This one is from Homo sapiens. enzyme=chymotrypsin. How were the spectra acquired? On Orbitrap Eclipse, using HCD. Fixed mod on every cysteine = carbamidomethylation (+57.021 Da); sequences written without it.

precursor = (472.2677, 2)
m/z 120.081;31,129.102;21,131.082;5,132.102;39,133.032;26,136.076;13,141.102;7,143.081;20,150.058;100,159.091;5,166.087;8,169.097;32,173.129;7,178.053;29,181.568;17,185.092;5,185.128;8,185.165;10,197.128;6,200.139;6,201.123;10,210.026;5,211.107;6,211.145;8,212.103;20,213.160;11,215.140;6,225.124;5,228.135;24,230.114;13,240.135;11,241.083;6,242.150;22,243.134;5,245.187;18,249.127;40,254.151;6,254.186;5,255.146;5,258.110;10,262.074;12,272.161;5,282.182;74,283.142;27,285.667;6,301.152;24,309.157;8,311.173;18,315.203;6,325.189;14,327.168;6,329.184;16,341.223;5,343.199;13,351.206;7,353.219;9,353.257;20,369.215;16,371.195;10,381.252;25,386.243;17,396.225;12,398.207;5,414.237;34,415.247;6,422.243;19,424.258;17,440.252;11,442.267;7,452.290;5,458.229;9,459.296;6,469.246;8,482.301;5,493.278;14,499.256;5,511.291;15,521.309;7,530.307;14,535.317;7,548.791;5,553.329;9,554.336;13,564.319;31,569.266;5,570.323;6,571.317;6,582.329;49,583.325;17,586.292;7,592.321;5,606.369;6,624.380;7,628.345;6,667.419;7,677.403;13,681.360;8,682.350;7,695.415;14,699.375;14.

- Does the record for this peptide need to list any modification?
  No, there is none to report.

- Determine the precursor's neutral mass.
  942.521 Da; that is (m/z − 1.00728) times 2.

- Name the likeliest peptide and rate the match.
  AASALPALVM
Est. probability: 0.99

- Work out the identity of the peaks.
  143.08  b2
150.06  y1
212.10  b3-H2O
230.11  b3
249.13  y2
254.15  int(SAL-H2O)
272.16  int(SAL)
282.18  int(ALP)
283.14  b4-H2O
301.15  b4
343.20  int(ASAL)
353.22  int(ALPA)
369.22  int(SALP)
381.25  int(PALV)
386.24  a5
396.23  b5-H2O
414.24  b5
493.28  b6-H2O
511.29  b6
530.31  y5
554.34  a7
564.32  b7-H2O
582.33  b7
667.42  a8
677.40  b8-H2O
695.42  b8